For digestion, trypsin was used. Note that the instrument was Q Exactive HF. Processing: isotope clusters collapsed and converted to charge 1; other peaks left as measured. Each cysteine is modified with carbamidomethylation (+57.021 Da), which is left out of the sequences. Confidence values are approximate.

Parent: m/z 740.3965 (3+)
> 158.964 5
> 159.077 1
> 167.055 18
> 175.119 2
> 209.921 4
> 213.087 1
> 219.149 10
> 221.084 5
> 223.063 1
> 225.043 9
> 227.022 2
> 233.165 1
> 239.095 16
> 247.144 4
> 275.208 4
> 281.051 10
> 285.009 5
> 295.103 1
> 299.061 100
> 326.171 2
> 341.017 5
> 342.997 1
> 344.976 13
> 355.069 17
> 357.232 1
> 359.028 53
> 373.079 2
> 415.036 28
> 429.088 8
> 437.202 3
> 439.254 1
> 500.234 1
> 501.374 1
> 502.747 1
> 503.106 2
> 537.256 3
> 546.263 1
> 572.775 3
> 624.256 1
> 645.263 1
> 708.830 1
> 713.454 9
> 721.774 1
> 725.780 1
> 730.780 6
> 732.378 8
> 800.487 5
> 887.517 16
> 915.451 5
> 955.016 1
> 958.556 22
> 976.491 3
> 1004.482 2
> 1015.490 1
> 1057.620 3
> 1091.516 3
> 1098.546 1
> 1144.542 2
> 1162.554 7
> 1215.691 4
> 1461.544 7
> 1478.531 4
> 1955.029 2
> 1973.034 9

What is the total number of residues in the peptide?
It has 21 residues.

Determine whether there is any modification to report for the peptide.
Yes. The peptide carries the following: oxidation on M7.

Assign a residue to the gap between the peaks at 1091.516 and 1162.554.
With a residue mass of 71.037, alanine (A) matches the gap of 71.038.

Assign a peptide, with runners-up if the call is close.
FVGTTHM(+15.99)TLSAVASSPDLIKK
Probability correct: 99%
Other candidates: none

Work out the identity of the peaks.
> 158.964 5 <n/a>
> 159.077 1 <n/a>
> 167.055 18 <n/a>
> 175.119 2 <n/a>
> 209.921 4 <n/a>
> 213.087 1 <n/a>
> 219.149 10 <a2>
> 221.084 5 <n/a>
> 223.063 1 <n/a>
> 225.043 9 <n/a>
> 227.022 2 <n/a>
> 233.165 1 <n/a>
> 239.095 16 <n/a>
> 247.144 4 <b2>
> 275.208 4 <y2>
> 281.051 10 <n/a>
> 285.009 5 <n/a>
> 295.103 1 <n/a>
> 299.061 100 <n/a>
> 326.171 2 <int PDL>
> 341.017 5 <n/a>
> 342.997 1 <n/a>
> 344.976 13 <n/a>
> 355.069 17 <n/a>
> 357.232 1 <y6 2+>
> 359.028 53 <n/a>
> 373.079 2 <n/a>
> 415.036 28 <n/a>
> 429.088 8 <n/a>
> 437.202 3 <b8-H2O 2+>
> 439.254 1 <int PDLI>
> 500.234 1 <n/a>
> 501.374 1 <y4>
> 502.747 1 <b9 2+>
> 503.106 2 <n/a>
> 537.256 3 <b10-H2O 2+>
> 546.263 1 <b10 2+>
> 572.775 3 <b11-H2O 2+>
> 624.256 1 <n/a>
> 645.263 1 <n/a>
> 708.830 1 <n/a>
> 713.454 9 <y6>
> 721.774 1 <n/a>
> 725.780 1 <n/a>
> 730.780 6 <n/a>
> 732.378 8 <n/a>
> 800.487 5 <y7>
> 887.517 16 <y8>
> 915.451 5 <n/a>
> 955.016 1 <n/a>
> 958.556 22 <y9>
> 976.491 3 <a9>
> 1004.482 2 <b9>
> 1015.490 1 <n/a>
> 1057.620 3 <y10>
> 1091.516 3 <b10>
> 1098.546 1 <n/a>
> 1144.542 2 <b11-H2O>
> 1162.554 7 <b11>
> 1215.691 4 <y12>
> 1461.544 7 <n/a>
> 1478.531 4 <n/a>
> 1955.029 2 <y19-H2O>
> 1973.034 9 <y19>

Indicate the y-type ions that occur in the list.
y2, y4, y6, y7, y8, y9, y10, y12 and y19.

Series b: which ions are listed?
b2, b9, b10 and b11.